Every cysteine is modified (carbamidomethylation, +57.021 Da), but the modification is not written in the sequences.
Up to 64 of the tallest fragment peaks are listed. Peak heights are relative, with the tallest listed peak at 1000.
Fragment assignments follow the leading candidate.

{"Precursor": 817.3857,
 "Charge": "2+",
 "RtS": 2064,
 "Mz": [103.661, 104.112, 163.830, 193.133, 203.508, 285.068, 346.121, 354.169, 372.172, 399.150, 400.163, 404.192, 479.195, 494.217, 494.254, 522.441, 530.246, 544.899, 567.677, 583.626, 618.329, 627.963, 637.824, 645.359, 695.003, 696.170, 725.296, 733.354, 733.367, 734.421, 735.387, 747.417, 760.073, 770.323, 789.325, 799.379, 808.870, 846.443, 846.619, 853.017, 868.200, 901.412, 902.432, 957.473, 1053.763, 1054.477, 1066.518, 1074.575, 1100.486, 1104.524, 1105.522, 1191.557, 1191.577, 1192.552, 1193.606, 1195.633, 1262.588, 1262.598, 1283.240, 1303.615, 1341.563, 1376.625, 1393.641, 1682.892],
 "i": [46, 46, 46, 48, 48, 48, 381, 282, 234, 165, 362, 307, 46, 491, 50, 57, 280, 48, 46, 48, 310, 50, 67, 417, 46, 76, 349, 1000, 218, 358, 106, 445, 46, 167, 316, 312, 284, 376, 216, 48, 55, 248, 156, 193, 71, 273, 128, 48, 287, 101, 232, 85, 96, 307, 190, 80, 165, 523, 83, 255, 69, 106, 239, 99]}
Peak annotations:
| m/z | ion |
|---|---|
| 404.192 | y3 |
| 618.329 | y5 |
| 733.354 | y6 |
| 846.443 | y7 |
| 1104.524 | y9 |
| 1191.557 | y10 |
| 1262.598 | y11 |
| 372.172 | b3 |
| 530.246 | b5 |
| 901.412 | b8 |
| 957.473 | y8-H2O |
| 354.169 | b3-H2O |
| 770.323 | b7-H2O |
| 808.870 | prec-NH3++ |
Peptide matches: {"ELEASEELDTICPK": 0.99}
Chemical formula: C68H112N16O28S
Calculated mass: 1632.7553 Da
Precursor error: +1.0 ppm
Intensity explained: 35%
Cleavages seen: 7 of 13
From protein: Glutaredoxin-3 (GLRX3, O76003)
Location: 218-231
Precursor neutral mass: 1632.757 Da

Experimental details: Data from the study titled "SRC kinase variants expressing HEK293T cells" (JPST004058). Sample origin: Homo sapiens. The sample: strain: HEK293T; material: cell lysate; extract: TiO2 phosphopeptide enrichment; genotype: GFP only (control). enzyme=trypsin.